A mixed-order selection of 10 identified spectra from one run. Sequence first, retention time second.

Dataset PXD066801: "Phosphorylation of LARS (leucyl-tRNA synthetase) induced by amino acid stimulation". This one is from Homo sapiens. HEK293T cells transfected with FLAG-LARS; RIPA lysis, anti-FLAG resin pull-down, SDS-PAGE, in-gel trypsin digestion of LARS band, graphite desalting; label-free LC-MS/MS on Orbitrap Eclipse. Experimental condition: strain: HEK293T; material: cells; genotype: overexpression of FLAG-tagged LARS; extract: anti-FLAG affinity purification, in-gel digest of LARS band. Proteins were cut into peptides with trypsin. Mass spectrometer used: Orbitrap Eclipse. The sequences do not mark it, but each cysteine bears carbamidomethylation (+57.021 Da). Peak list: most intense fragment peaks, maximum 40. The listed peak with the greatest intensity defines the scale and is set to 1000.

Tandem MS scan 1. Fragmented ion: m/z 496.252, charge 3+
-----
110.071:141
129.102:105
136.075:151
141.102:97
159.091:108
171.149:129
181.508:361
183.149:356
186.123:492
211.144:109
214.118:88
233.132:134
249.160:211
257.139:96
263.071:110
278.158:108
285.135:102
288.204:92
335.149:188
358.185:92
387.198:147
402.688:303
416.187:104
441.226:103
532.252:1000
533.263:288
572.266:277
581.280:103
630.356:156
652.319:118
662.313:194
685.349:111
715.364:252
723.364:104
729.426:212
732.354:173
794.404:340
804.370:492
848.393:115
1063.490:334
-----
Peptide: NVPLPGDAAAGHPDR
P(correct): 99%
Peak labels:
* 110.071 = imm(H)
* 186.123 = a2+
* 214.118 = b2+
* 387.198 = y3+
* 532.252 = y11++
* 581.280 = y5+
* 652.319 = y6+
* 723.364 = y7+
* 794.404 = y8+
* 1063.490 = y11+
Probable co-eluting peptide: HFVGMLPEKDCR, charge 3, m/z 496.91; its peaks: b2+ 285.135, y2+ 335.149, b4+ 441.226, b5+ 572.266, b6+ 685.349, y6+ 804.370
Eluted at 38.8 min

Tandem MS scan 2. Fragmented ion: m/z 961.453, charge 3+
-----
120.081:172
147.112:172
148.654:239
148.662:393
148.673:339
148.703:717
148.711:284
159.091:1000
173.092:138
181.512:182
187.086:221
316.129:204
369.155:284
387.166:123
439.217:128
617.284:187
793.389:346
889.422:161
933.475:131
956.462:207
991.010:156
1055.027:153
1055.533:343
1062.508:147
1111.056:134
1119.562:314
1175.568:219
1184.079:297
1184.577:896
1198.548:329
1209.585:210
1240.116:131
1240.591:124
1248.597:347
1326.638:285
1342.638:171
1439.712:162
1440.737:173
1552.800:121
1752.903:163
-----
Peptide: EAWEEEQEVAELLKEEFPAWYEK
P(correct): 99%
Peak labels:
* 120.081 = imm(F)
* 147.112 = y1+
* 159.091 = imm(W)
* 173.092 = a2+
* 316.129 = internal-WE
* 369.155 = b3-H2O+
* 387.166 = b3+
* 439.217 = y3+
* 793.389 = y6+
* 991.010 = y16++
* 1055.027 = y17++
* 1055.533 = y17++ iso1
* 1111.056 = y18-NH3++
* 1119.562 = y18++
* 1175.568 = y19-NH3++
* 1184.079 = y19++
* 1198.548 = y9+
* 1248.597 = y20++
* 1326.638 = y10+
* 1439.712 = y11+
* 1552.800 = y12+
* 1752.903 = y14+
Eluted at 131.8 min

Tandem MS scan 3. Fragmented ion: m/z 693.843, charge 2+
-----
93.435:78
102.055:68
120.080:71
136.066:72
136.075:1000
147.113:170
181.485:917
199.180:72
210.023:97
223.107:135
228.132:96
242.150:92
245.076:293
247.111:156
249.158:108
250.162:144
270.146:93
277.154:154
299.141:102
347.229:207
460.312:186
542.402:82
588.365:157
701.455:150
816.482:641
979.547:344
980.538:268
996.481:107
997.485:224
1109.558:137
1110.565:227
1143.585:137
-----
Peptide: EDYYDIQLSIK
P(correct): 99%
Peak labels:
* 102.055 = a1+
* 136.075 = imm(Y)
* 147.113 = y1+
* 242.150 = internal-IQ
* 245.076 = b2+
* 347.229 = y3+
* 460.312 = y4+
* 588.365 = y5+
* 701.455 = y6+
* 816.482 = y7+
* 979.547 = y8+
Eluted at 92.2 min

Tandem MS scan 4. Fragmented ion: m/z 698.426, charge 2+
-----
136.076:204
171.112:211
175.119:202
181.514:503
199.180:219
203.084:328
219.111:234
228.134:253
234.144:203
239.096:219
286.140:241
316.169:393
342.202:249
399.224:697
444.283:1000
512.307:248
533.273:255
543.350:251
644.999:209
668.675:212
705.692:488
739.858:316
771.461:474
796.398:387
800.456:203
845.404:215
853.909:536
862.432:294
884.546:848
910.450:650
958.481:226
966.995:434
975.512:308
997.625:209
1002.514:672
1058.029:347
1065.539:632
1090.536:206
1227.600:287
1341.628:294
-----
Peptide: LGLDILEVVPISK
P(correct): 99%
Peak labels:
* 171.112 = b2+
* 234.144 = y2+
* 286.140 = internal-GLD
* 342.202 = internal-LDI
* 399.224 = b4+
* 444.283 = y4+
* 512.307 = b5+
* 543.350 = y5+
* 771.461 = y7+
* 884.546 = y8+
* 997.625 = y9+
Probable co-eluting peptide: MALIQMGSVEEAVQALIDLHNHDLGENHHLR, charge 5, m/z 698.95; its peaks: y1+ 175.119, b2+ 203.084, b3+ 316.169, y7+ 862.432, y8+ 975.512, y9+ 1090.536, y10+ 1227.600
Eluted at 125.2 min

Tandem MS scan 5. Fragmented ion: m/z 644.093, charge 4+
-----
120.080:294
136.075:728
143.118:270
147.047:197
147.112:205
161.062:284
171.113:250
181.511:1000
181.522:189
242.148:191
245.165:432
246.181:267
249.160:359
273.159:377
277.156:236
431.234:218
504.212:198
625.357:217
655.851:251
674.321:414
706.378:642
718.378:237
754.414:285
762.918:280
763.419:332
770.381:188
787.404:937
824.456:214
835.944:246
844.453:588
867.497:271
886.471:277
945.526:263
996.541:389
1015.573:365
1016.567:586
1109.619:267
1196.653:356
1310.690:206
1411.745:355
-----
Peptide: AVLM(+15.99)ENIVYLTNSLELEHIEVK
P(correct): 99%
Peak labels:
* 136.075 = imm(Y)
* 143.118 = a2+
* 147.112 = y1+
* 171.113 = b2+
* 246.181 = y2+
* 249.160 = internal-YL-CO
* 277.156 = internal-YL
* 431.234 = b4+
* 504.212 = internal-LM(+15.99)EN
* 625.357 = y5+
* 655.851 = y11++
* 674.321 = b6+
* 706.378 = y12++
* 754.414 = y6+
* 762.918 = y13++
* 763.419 = y13++ iso1
* 770.381 = b7-NH3+
* 787.404 = b7+
* 835.944 = y14-NH3++
* 844.453 = y14++
* 867.497 = y7+
* 886.471 = b8+
* 996.541 = y8+
* 1109.619 = y9+
* 1196.653 = y10+
* 1310.690 = y11+
* 1411.745 = y12+
Eluted at 120.6 min

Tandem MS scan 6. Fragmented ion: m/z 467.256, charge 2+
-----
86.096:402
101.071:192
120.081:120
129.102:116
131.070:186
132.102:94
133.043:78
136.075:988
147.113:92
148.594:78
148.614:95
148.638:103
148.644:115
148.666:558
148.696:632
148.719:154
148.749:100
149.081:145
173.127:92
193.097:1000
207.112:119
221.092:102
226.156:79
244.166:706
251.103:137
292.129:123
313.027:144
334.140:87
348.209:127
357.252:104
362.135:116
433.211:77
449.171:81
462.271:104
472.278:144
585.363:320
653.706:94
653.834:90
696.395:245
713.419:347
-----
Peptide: GYDQIIPK
P(correct): 90%
Peak labels:
* 86.096 = imm(L/I)
* 101.071 = imm(Q)
* 129.102 = y1-H2O+
* 136.075 = imm(Y)
* 147.113 = y1+
* 193.097 = a2+
* 221.092 = b2+
* 226.156 = y2-H2O+
* 244.166 = y2+
* 348.209 = y6-H2O++
* 357.252 = y3+
* 696.395 = y6-NH3+
* 713.419 = y6+
Eluted at 63.1 min

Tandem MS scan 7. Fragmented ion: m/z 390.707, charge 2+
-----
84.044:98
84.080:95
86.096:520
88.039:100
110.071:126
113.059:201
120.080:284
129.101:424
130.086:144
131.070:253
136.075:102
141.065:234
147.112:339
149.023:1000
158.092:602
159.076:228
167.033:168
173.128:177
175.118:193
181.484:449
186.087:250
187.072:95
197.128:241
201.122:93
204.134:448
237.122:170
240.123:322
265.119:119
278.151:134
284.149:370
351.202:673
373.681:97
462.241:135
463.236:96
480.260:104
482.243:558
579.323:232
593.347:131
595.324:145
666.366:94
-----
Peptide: NAIMFGK
P(correct): 99%
Peak labels:
* 84.080 = imm(K-NH3)
* 86.096 = imm(L/I)
* 120.080 = imm(F)
* 129.101 = y1-H2O+
* 130.086 = y1-NH3+
* 147.112 = y1+
* 158.092 = a2+
* 186.087 = b2+
* 204.134 = y2+
* 351.202 = y3+
* 463.236 = internal-AIMF
* 482.243 = y4+
* 595.324 = y5+
* 666.366 = y6+
Eluted at 42.0 min

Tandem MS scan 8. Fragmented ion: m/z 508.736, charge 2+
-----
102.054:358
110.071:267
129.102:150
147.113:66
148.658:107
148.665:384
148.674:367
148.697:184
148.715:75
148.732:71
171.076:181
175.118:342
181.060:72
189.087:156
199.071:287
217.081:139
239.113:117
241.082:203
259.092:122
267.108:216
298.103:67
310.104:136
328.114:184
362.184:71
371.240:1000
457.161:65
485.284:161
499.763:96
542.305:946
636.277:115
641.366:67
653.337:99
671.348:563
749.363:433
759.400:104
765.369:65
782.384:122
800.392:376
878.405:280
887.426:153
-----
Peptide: ESEEGNPVR
P(correct): 99%
Peak labels:
* 102.054 = a1+
* 175.118 = y1+
* 189.087 = a2+
* 199.071 = b2-H2O+
* 217.081 = b2+
* 241.082 = internal-EE-H2O
* 259.092 = internal-EE
* 328.114 = b3-H2O+
* 371.240 = y3+
* 457.161 = b4-H2O+
* 485.284 = y4+
* 542.305 = y5+
* 653.337 = y6-H2O+
* 671.348 = y6+
* 782.384 = y7-H2O+
* 800.392 = y7+
* 887.426 = y8+
Eluted at 11.7 min

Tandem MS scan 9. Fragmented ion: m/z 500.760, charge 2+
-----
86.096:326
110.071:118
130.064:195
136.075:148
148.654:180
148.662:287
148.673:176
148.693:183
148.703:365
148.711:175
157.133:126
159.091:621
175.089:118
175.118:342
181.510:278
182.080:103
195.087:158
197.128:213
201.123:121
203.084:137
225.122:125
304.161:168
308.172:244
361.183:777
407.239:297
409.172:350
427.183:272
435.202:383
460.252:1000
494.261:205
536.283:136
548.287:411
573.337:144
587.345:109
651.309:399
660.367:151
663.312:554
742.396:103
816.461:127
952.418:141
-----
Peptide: (-17.03)-QLLDLEMR
P(correct): 98%
Peak labels:
* 86.096 = imm(L/I)
* 175.118 = y1+
* 197.128 = a2+
* 225.122 = b2+
* 435.202 = y3+
* 548.287 = y4+
* 663.312 = y5+
Probable co-eluting peptide: HGIVEDWDLMER, charge 3, m/z 500.57; its peaks: b2+ 195.087, y2+ 304.161, b3+ 308.172, b4+ 407.239, b5+ 536.283, b6+ 651.309, b8+ 952.418
Eluted at 84.8 min

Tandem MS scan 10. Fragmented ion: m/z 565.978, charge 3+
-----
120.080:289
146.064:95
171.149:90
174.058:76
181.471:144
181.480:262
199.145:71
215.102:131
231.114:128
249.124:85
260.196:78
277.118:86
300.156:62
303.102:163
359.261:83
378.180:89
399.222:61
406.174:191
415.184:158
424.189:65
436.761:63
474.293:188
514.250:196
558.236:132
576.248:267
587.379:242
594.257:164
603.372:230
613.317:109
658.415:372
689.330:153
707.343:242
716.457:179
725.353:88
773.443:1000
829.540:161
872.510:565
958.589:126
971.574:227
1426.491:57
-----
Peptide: EFFSTIVVDAIDVLK
P(correct): 99%
Peak labels:
* 120.080 = imm(F)
* 171.149 = internal-VV-CO
* 199.145 = internal-VV
* 215.102 = internal-VD
* 249.124 = a2+
* 260.196 = y2+
* 277.118 = b2+
* 300.156 = internal-DAI
* 359.261 = y3+
* 399.222 = internal-VDAI
* 406.174 = b3-H2O+
* 415.184 = internal-DAID
* 424.189 = b3+
* 436.761 = y8++
* 474.293 = y4+
* 587.379 = y5+
* 594.257 = b5-H2O+
* 658.415 = y6+
* 707.343 = b6-H2O+
* 725.353 = b6+
* 773.443 = y7+
* 872.510 = y8+
* 971.574 = y9+
Eluted at 141.6 min